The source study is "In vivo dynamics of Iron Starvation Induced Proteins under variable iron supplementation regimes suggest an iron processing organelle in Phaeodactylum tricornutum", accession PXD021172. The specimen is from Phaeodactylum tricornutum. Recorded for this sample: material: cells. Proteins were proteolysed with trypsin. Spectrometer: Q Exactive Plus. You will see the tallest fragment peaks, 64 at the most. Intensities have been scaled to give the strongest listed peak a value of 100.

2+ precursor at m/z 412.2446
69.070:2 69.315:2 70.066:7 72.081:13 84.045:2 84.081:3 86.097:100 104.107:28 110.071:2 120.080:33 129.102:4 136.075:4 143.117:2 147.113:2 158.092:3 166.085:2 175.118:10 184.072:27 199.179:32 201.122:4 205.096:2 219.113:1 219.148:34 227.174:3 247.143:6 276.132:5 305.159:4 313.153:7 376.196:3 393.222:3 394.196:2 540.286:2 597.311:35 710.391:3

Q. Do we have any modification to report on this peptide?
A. Modifications to report: none.

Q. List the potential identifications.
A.
- LIGFAFR: 99%

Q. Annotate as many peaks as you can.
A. [(175.118, "y1"), (393.222, "y3"), (540.286, "y4"), (597.311, "y5"), (710.391, "y6"), (227.174, "b2"), (158.092, "y1-NH3"), (305.159, "y2-NH3"), (376.196, "y3-NH3"), (199.179, "a2"), (205.096, "int GF"), (219.113, "int FA"), (276.132, "int GFA"), (86.097, "L/I immonium"), (120.080, "F immonium")]